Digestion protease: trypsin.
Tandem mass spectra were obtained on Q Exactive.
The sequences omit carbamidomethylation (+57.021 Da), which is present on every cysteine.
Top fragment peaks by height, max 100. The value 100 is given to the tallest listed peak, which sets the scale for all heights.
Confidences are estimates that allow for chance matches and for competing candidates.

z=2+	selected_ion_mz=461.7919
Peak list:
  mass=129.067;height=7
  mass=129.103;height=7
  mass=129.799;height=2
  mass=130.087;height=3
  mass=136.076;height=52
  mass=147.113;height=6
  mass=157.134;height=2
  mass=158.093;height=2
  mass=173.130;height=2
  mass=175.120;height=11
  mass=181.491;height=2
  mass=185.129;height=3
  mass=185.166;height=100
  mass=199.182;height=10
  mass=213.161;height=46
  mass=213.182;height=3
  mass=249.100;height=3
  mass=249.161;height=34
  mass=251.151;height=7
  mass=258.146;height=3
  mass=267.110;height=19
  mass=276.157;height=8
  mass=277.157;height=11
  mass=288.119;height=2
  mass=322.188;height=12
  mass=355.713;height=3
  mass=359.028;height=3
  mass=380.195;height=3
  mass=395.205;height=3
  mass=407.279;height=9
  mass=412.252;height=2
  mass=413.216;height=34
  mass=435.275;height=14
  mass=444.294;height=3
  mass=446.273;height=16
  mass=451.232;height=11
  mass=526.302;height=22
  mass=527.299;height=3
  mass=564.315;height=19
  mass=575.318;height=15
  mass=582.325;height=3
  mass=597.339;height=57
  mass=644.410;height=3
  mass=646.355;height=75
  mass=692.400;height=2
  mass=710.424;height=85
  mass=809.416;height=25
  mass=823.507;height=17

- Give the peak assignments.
  147.113: y1 +K
276.157: y2 +E
413.216: y3 +H
526.302: y4 +L
597.339: y5 +A
710.424: y6 +I
355.713: y6++
823.507: y7 +L
213.161: b2 +VL
129.103: y1-H2O
130.087: y1-NH3
258.146: y2-H2O
395.205: y3-H2O
185.166: a2
157.134: internal-IA-CO
185.129: internal-IA
249.100: internal-HE-H2O
251.151: internal-LH
267.110: internal-HE
322.188: internal-ALH
380.195: internal-LHE
435.275: internal-IALH
451.232: internal-ALHE

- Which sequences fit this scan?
  VLIALHEK
Match confidence: firm

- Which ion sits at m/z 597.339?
  The peak at m/z 597.339 is y5: the last 5 residues (ALHEK), charge 1+.

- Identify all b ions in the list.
  b2.